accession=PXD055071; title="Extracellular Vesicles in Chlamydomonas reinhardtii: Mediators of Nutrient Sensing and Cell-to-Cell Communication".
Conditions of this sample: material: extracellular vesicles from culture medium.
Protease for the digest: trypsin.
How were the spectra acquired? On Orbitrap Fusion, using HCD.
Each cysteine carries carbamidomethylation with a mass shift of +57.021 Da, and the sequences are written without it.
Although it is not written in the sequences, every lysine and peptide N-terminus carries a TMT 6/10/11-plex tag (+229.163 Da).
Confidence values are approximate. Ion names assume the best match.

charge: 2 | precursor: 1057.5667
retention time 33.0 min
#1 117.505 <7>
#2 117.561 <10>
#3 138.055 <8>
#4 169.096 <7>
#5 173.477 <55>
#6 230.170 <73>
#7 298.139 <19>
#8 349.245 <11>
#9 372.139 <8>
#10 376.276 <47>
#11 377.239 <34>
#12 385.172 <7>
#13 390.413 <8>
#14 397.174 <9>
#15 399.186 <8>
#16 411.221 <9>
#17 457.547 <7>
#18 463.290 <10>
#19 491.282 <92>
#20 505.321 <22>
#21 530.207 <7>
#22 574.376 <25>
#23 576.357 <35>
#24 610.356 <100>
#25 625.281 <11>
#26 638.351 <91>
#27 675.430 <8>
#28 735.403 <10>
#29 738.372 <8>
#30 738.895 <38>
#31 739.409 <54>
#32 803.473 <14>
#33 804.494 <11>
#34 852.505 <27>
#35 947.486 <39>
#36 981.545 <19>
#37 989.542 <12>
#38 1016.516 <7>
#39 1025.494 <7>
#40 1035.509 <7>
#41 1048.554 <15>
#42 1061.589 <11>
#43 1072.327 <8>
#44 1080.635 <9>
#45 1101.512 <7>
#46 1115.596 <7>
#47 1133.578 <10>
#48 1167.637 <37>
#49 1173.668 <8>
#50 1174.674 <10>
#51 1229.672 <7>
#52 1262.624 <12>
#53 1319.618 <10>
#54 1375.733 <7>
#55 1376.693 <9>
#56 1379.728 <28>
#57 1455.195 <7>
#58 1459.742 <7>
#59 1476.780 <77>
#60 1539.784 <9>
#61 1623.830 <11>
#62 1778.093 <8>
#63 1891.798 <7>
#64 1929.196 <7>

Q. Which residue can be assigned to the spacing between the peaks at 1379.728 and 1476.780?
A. The spacing comes out at 97.052. That corresponds to proline (P), residue mass 97.053.

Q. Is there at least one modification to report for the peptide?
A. No modifications to list.

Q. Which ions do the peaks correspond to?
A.
376.276,y1 +K
505.321,y2 +E
576.357,y3 +A
852.505,y5 +LY
981.545,y6 +E
1167.637,y8 +SV
1379.728,y10 +PD
1476.780,y11 +P
738.895,y11(2+)
377.239,b1 +F
491.282,b2 +N
638.351,b3 +F
735.403,b4 +P
947.486,b6 +PD
1133.578,b8 +SV
1262.624,b9 +E
1459.742,y11-17
1016.516,b7-18
349.245,a1
463.290,a2
610.356,a3
1048.554,precursor-18(2+)
397.174,internal PPDS
399.186,internal PDSV
625.281,internal PPDSVE
230.170,intact tag

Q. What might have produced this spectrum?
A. FNFPPDSVELYAEK, probability 99%

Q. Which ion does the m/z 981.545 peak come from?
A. Ion y6 is the peak at m/z 981.545: the last 6 residues (ELYAEK), charge 1+.

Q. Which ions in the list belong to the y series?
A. y1, y2, y3, y5, y6, y8, y10 and y11.

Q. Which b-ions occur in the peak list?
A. b1, b2, b3, b4, b6, b8 and b9.